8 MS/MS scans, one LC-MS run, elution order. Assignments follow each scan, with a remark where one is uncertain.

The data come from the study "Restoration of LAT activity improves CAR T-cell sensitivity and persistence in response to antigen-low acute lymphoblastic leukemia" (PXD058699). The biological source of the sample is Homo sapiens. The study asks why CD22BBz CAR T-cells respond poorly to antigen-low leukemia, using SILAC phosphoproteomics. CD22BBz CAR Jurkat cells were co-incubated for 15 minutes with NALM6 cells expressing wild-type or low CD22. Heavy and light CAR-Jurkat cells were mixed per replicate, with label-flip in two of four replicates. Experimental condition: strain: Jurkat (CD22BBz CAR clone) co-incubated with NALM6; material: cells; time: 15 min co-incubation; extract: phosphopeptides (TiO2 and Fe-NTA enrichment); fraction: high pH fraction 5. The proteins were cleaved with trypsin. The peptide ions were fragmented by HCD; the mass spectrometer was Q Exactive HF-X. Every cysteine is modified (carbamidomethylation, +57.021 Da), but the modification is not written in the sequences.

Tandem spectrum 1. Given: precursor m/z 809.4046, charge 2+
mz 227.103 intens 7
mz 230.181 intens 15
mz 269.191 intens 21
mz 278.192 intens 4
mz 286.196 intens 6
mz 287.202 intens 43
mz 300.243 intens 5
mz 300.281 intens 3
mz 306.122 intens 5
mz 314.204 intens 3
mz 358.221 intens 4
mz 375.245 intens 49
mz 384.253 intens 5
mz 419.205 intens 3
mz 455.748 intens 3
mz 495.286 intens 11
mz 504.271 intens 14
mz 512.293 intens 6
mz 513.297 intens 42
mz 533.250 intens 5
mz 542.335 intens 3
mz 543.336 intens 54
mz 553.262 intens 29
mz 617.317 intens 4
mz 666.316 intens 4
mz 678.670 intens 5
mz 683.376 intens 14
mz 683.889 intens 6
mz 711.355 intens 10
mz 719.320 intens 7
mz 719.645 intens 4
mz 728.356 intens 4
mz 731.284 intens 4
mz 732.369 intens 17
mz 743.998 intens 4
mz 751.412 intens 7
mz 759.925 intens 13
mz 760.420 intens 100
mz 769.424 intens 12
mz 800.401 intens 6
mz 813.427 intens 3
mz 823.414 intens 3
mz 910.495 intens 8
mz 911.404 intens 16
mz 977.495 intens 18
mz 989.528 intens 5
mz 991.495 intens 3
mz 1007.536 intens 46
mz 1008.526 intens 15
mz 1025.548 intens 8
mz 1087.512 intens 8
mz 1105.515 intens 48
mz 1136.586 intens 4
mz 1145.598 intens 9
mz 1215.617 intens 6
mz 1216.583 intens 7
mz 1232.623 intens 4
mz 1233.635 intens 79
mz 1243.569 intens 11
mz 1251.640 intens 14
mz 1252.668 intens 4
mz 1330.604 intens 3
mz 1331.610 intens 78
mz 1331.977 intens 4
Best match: GPK(+4)PEPPGSGS(ph)PAPPR(+6)
Confidence: fairly high
Competing matches: GPK(+4)PEPPGS(ph)GSPAPPR(+6), very low
Molecular formula: C61[13C]6H103[2H]4N20O24P | Explained intensity: 79%
Labelled peaks (top candidate):
760.420	precursor-98(2+)
1233.635	y13-98
1331.610	y13
543.336	y5
375.245	y3
1105.515	y11
1007.536	y11-98
287.202	b3
513.297	b5
553.262	y11(2+)
269.191	b3-18
977.495	b11-98
732.369	y14(2+)
911.404	y9
230.181	int(PK(+4))
504.271	y11-98(2+)
683.376	y14-98(2+)
1243.569	b13
495.286	b5-18
1145.598	b13-98
1087.512	y11-18
227.103	int(PE)
800.401	precursor-18(2+)
384.253	b4
617.317	y13-98(2+)
358.221	y3-17
1136.586	y12-98
278.192	y2
813.427	y9-98
455.748	y10-98(2+)

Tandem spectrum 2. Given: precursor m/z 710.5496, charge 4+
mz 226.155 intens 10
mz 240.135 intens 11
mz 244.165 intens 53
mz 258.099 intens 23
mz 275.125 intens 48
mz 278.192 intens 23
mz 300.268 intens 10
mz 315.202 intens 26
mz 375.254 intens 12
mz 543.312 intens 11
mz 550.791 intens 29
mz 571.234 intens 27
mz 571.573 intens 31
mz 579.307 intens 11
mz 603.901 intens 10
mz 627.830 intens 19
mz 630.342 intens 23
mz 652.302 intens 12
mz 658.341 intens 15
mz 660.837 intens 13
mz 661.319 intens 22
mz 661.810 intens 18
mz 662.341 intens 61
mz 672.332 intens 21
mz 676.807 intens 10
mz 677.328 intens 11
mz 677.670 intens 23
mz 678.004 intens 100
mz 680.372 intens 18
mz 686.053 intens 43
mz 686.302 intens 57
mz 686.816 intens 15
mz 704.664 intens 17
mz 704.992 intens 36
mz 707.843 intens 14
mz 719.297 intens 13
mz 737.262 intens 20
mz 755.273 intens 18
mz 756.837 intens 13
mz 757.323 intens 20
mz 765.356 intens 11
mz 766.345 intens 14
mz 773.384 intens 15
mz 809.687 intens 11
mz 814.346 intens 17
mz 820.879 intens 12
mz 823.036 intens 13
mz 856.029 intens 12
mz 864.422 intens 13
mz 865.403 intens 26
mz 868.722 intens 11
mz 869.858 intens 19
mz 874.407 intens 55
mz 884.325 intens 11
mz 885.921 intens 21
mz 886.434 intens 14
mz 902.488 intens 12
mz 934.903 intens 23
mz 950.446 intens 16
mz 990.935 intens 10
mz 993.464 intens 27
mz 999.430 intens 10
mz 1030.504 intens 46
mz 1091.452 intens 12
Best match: HHYDSDEKSET(ph)REN(deam)GVTDDLDAPK
Confidence: medium
Competing matches: HHYDSDEKS(ph)ETRENGVTDDLDAPK selected as M+1, very low
Labelled peaks (top candidate):
686.302	precursor-98(4+) iso1
874.407	y8
244.165	y2
275.125	b2
1030.504	y10
686.053	precursor-98(4+)
865.403	y16-98(2+)
315.202	y3
737.262	b6-18
755.273	b6
658.341	y6
1091.452	y19-18(2+)
884.325	b7
543.312	y5
603.901	b14(3+)
226.155	y2-18

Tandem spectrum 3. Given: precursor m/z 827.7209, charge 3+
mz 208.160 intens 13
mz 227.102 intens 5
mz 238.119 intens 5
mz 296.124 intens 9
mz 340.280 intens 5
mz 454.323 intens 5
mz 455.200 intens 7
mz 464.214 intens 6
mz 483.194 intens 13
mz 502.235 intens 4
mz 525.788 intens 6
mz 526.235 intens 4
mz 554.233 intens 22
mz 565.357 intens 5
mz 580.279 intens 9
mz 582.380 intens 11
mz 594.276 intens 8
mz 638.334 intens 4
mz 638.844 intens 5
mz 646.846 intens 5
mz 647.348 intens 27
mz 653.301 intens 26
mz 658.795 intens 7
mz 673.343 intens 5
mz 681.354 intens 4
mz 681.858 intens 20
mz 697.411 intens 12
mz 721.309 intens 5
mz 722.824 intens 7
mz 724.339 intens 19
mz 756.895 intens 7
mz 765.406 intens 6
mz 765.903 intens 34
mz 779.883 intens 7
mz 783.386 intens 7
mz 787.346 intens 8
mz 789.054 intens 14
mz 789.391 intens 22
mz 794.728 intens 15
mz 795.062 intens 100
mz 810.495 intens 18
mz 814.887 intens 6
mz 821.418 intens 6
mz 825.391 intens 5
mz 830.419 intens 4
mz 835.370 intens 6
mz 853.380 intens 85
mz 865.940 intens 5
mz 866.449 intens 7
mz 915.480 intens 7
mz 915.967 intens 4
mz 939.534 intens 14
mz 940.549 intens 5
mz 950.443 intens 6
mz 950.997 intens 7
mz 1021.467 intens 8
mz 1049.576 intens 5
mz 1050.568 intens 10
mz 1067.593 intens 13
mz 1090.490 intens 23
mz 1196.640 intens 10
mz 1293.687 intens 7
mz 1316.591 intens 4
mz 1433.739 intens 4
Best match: SGGSGHAVAEPAS(ph)PEQELDQNK(+4)GK(+4)
Confidence: high
Molecular formula: C98H150[2H]8N31O42P | Explained intensity: 81%
Labelled peaks:
795.062	precursor-98(3+)
853.380	b10
765.903	y14-98(2+)
647.348	y11(2+)
653.301	b8
1090.490	b13-98
554.233	b7
681.858	y12-98(2+)
724.339	b9
810.495	y7
939.534	y8
1067.593	y9
483.194	b6
208.160	y2
697.411	y6
582.380	y5
1196.640	y10
1050.568	y9-17
1021.467	b12
787.346	b17-98(2+)
594.276	b14-98(2+)
455.200	a6
658.795	b15-98(2+)
915.480	y17-98(2+)
950.997	y18-98(2+)
722.824	b16-98(2+)
1293.687	y11
866.449	y16-98(2+) iso1
835.370	b10-18
814.887	y14(2+)
525.788	y9-17(2+)
950.443	b11
865.940	y16-98(2+)
565.357	y5-17
340.280	y3
1049.576	y9-18
825.391	a10
227.102	int(EP)
454.323	y4
1316.591	b15-98
830.419	y15-98(2+)
1433.739	y13-98
526.235	a7
502.235	b12-18(2+)

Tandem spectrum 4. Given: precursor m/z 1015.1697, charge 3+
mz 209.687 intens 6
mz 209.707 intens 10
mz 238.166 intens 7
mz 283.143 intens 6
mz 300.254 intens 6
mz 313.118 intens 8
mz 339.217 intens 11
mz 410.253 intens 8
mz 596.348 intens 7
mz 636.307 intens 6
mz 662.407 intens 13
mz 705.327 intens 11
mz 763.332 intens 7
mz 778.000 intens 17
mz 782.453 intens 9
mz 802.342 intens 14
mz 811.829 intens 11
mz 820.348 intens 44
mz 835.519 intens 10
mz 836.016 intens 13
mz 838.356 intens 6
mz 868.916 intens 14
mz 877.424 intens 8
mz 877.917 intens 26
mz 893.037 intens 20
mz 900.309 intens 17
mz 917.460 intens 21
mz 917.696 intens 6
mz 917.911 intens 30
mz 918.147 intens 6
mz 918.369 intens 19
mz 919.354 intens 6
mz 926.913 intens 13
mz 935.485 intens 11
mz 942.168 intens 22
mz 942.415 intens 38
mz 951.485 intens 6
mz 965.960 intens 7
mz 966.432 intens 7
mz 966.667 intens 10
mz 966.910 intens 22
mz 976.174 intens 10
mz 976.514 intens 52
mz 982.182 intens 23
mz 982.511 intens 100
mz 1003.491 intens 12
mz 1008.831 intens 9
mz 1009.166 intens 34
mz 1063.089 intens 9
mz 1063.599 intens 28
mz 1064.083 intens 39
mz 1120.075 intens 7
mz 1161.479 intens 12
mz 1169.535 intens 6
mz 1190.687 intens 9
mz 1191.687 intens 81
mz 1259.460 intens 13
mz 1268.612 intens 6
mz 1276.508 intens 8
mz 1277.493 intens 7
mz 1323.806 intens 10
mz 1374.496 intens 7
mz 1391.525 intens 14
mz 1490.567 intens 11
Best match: ESR(+6)QES(ph)DPEDDDVK(+4)K(+4)PALQSSVVATSK(+4)
Confidence: medium
Competing matches: ES(ph)R(+6)QESDPEDDDVK(+4)K(+4)PALQSSVVATSK(+4), very low
Labelled peaks (top candidate):
982.511	precursor-98(3+)
1191.687	y12
820.348	b7-98
1009.166	precursor-18(3+)
917.911	b15-18(2+)
1063.599	y20(2+)
877.917	b15-98(2+)
966.910	b16-17(2+)
893.037	y17(2+)
900.309	b7-18
778.000	y15(2+)
1391.525	b12-98
662.407	y13(2+)
926.913	b15(2+)
1259.460	b10
836.016	y16(2+) iso1
1161.479	b10-98
705.327	b6-98
339.217	y3
835.519	y16(2+)
1323.806	y13
782.453	y8
1276.508	b11-98
410.253	y4
1374.496	b11
966.432	b16-18(2+)
596.348	y12(2+)
238.166	y2
636.307	b5

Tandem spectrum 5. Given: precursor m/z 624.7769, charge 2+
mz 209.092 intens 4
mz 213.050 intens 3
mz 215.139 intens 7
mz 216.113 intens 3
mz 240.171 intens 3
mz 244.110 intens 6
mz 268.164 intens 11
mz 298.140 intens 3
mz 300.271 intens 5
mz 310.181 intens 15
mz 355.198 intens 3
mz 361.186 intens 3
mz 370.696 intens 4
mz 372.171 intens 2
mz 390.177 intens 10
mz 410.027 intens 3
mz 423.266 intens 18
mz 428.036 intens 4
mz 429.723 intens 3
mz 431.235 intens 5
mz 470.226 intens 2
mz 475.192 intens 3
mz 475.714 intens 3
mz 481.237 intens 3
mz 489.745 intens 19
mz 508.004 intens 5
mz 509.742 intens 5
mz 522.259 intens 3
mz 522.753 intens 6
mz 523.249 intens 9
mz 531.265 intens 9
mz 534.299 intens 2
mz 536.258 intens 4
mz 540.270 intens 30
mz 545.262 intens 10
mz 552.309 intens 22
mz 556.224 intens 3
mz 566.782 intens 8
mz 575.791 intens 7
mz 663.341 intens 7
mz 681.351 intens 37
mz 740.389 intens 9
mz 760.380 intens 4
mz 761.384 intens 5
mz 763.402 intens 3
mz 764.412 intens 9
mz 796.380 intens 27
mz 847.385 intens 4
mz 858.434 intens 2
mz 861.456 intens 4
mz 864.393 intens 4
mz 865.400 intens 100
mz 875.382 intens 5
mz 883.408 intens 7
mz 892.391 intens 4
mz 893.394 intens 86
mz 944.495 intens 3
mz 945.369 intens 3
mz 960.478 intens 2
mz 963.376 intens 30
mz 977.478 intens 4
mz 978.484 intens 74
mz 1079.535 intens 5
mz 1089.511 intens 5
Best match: ATIS(ph)DEEIER(+6)
Confidence: high
Molecular formula: C41[13C]6H80N13O24P | Explained intensity: 60%
Labelled peaks:
865.400	y7-98
978.484	y8-98
681.351	y5
540.270	y9-98(2+)
963.376	y7
796.380	y6
552.309	y4
489.745	y8-98(2+)
423.266	y3
310.181	y2
268.164	b3-18
390.177	y6-17(2+)
575.791	precursor-98(2+)
663.341	y5-18
215.139	int(TI)
1079.535	y9-98
945.369	y7-18
355.198	b4-98
534.299	y4-18
470.226	b5-98

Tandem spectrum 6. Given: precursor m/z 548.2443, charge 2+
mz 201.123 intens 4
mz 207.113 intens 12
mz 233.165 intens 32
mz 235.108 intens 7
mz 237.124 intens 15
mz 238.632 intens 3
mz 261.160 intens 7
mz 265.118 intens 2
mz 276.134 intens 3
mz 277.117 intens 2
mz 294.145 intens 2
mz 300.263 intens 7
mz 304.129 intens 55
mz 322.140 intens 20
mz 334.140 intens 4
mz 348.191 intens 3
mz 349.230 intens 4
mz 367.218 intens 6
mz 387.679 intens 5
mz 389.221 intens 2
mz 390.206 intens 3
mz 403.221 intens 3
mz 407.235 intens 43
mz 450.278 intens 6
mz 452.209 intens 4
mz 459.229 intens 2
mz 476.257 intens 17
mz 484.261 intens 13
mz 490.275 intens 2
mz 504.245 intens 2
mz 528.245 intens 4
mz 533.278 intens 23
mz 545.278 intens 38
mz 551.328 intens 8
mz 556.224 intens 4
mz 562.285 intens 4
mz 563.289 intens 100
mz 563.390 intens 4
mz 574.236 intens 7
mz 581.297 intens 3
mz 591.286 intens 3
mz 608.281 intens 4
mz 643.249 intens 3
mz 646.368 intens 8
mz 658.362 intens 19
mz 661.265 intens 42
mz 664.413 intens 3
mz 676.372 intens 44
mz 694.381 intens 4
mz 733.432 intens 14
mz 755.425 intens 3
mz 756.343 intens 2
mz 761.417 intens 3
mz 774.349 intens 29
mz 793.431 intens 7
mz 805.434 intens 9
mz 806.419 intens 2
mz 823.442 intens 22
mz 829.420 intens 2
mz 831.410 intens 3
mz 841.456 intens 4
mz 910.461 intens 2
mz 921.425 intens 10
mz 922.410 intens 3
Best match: SSFLSS(ph)PER(+6)
Confidence: high
Molecular formula: C37[13C]6H69N12O19P | Explained intensity: 66%
Labelled peaks:
563.289	y5-98
304.129	b3-18
676.372	y6-98
407.235	y3
661.265	y5
233.165	int(FL-28)
774.349	y6
823.442	y7-98
322.140	b3
476.257	y4-98
207.113	int(SF-28)
921.425	y7
261.160	int(FL)
574.236	y4
235.108	int(SF)
387.679	y6(2+)
556.224	y4-18
201.123	int(LS)
452.209	y7-18(2+)
390.206	y3-17
348.191	int(SFL)
643.249	y5-18
238.632	y4-98(2+)
504.245	b5-18
294.145	a3
756.343	y6-18
389.221	y3-18

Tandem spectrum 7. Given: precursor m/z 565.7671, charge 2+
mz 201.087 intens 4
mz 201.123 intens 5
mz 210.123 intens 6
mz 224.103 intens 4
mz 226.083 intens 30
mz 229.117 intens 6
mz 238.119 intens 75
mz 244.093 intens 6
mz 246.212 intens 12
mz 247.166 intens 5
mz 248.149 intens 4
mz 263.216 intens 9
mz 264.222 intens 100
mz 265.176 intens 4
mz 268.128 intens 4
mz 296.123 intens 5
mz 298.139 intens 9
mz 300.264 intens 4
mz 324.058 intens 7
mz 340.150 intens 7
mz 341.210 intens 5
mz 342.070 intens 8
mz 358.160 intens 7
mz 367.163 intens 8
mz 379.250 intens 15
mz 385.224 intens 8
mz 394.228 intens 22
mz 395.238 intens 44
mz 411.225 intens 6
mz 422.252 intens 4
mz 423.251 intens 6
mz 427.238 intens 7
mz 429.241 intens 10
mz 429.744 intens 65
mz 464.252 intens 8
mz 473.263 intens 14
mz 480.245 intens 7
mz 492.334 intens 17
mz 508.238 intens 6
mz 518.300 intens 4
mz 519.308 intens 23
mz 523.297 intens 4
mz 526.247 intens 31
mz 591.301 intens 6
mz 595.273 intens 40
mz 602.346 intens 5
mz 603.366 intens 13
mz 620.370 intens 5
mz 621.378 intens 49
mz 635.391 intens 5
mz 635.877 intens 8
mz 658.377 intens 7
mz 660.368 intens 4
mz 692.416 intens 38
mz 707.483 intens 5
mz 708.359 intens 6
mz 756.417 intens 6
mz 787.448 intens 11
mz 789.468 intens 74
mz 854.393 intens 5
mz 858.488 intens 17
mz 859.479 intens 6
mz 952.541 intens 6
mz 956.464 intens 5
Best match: SSS(ph)PAELDLK(+4)
Confidence: high
Molecular formula: C44H72[2H]4N11O21P | Explained intensity: 55%
Labelled peaks:
264.222	y2
789.468	y7
429.744	y8-98(2+)
621.378	y5
395.238	y7(2+)
692.416	y6
492.334	y4
858.488	y8-98
379.250	y3
473.263	y9-98(2+)
603.366	y5-18
246.212	y2-18
298.139	int(PAE)
342.070	b3
358.160	int(ELD)
340.150	int(ELD-18)
324.058	b3-18
244.093	b3-98
229.117	int(LD)
411.225	int(PAEL)
956.464	y8
201.123	int(LD-28)
201.087	int(AE)

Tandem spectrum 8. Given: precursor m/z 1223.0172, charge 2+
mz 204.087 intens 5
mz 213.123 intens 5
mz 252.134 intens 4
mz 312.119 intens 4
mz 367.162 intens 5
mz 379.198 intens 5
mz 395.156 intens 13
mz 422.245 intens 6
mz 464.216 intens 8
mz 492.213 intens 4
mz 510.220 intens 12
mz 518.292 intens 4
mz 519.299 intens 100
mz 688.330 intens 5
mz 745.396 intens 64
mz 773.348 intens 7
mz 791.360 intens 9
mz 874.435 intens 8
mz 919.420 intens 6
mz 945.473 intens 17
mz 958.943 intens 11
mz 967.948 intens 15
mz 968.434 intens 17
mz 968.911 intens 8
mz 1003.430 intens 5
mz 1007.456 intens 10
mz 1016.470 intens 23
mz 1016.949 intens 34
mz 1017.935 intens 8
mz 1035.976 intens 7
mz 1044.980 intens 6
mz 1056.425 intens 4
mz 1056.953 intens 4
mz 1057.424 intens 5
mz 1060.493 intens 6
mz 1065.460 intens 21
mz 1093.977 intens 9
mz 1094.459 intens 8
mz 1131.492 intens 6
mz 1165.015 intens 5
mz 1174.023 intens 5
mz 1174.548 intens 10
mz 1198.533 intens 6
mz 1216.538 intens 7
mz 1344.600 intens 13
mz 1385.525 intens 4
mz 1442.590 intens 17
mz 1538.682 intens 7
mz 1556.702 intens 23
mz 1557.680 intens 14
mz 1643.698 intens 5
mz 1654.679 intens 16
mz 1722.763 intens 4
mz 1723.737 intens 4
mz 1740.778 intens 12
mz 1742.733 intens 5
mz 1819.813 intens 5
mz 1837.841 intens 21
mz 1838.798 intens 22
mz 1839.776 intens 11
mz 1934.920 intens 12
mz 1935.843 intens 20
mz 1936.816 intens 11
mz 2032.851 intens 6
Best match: EEGPPPPSPDGASS(ph)DAEPEPPSGR(+6)
Confidence: low
Competing matches: EEGPPPPSPDGAS(ph)SDAEPEPPSGR(+6), low
Labelled peaks (top candidate):
519.299	y5
745.396	y7
1016.949	y20(2+)
1556.702	y16-98
1016.470	y21-98(2+)
1065.460	y21(2+)
1837.841	y19-98
1442.590	y14
945.473	y9
1654.679	y16
967.948	y20-98(2+)
395.156	b4-18
1344.600	y14-98
510.220	b5
1740.778	y18-98
1093.977	y22(2+)
791.360	b8
874.435	y8
1216.538	y12-98
773.348	b8-18
2032.851	y20
422.245	y4
1060.493	y10
1131.492	b12
1044.980	y22-98(2+)
919.420	y19-98(2+)
379.198	int(PPPS)
1643.698	y17-98
1174.023	precursor-98(2+)
1003.430	b10
252.134	int(GPP)
1385.525	b14
492.213	b5-18
1056.953	y21-17(2+)